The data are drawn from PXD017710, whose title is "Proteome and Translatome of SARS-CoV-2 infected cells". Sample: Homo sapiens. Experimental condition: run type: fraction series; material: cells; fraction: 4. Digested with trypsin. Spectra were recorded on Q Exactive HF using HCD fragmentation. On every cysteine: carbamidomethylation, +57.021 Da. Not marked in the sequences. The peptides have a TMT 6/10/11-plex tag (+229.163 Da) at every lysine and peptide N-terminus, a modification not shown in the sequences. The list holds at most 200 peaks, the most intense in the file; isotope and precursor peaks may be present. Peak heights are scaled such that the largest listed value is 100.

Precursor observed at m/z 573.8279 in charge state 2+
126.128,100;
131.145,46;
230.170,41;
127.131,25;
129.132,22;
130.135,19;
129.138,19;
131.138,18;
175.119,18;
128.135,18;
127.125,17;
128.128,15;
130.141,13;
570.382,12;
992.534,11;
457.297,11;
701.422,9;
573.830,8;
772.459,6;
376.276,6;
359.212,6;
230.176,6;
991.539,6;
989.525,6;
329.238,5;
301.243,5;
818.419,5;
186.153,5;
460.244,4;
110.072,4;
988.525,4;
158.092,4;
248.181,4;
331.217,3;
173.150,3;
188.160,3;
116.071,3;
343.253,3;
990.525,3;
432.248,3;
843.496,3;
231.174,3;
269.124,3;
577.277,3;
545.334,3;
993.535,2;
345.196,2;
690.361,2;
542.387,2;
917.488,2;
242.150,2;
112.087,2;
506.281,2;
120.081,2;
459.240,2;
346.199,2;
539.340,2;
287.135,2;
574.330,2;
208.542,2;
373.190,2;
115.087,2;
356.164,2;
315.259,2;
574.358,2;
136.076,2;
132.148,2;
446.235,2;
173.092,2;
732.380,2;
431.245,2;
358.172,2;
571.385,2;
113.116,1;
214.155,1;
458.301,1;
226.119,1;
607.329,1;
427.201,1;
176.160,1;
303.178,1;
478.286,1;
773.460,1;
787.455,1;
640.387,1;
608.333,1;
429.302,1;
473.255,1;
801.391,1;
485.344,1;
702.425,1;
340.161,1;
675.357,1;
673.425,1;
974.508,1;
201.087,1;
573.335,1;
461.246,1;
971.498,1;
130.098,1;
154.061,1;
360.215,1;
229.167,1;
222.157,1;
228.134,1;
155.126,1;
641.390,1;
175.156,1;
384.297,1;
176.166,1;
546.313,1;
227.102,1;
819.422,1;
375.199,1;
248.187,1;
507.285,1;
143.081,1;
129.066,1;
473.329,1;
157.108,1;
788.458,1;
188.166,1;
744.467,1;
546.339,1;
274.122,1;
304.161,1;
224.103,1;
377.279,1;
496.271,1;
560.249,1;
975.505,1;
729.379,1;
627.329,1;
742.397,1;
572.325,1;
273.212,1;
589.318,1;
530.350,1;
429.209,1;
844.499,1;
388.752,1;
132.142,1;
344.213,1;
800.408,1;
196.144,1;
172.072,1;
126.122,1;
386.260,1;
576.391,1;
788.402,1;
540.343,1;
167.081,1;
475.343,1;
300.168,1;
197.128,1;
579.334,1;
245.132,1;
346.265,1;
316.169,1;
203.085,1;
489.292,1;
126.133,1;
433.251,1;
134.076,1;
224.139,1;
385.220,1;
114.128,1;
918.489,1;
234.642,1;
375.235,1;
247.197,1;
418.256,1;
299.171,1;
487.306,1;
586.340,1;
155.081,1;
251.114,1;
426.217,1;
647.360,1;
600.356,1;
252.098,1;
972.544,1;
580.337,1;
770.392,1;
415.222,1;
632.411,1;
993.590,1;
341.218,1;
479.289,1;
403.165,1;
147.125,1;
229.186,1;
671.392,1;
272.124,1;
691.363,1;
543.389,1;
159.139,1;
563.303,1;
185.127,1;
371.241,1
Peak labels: y1 +R 175.119, y2 +E 304.161, y3 +A 375.199, y4 +A 446.235, y5 +M 577.277, y6 +L 690.361, y7 +Q 818.419, b1 +V 329.238, b2 +Q 457.297, b3 +L 570.382, b4 +M 701.422, b5 +A 772.459, b6 +A 843.496, b7 +E 972.544, y1-H2O 157.108, y1-NH3 158.092, y2-NH3 287.135, y3-NH3 358.172, y4-NH3 429.209, y5-NH3 560.249, y7-H2O 800.408, y7-NH3 801.391, a1 301.243, a2 429.302, a3 542.387, a4 673.425, a5 744.467, precursor^2 573.830, int AAE 272.124, int MAA 274.122, int LMA 316.169, int QLM 373.190, int MAAE 403.165, immonium R-NH3 112.087, whole tag 230.170, reporter ion 126.122, reporter ion 126.128, reporter ion 126.133, reporter ion 127.125, reporter ion 127.131, reporter ion 128.128, reporter ion 128.135, reporter ion 129.132, reporter ion 129.138, reporter ion 130.135, reporter ion 130.141, reporter ion 131.138, reporter ion 131.145, reporter ion 13C 132.142, reporter ion 13C 132.148, whole tag 13C 231.174, b2 13C 458.301, a3 13C 543.389, b3 13C 571.385, precursor^2 13C 574.330, y6 13C 691.363, b4 13C 702.425, b5 13C 773.460, y7 13C 819.422, b6 13C 844.499
Top candidate: VQLMAAER [very strong]
Modifications: only the fixed ones; Chemical formula: C46[13C]4H88N13[15N]O14S; Monoisotopic mass: 1145.6430 Da; Cleavages seen: 7 of 7; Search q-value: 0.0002; Residues the ladder does not order: none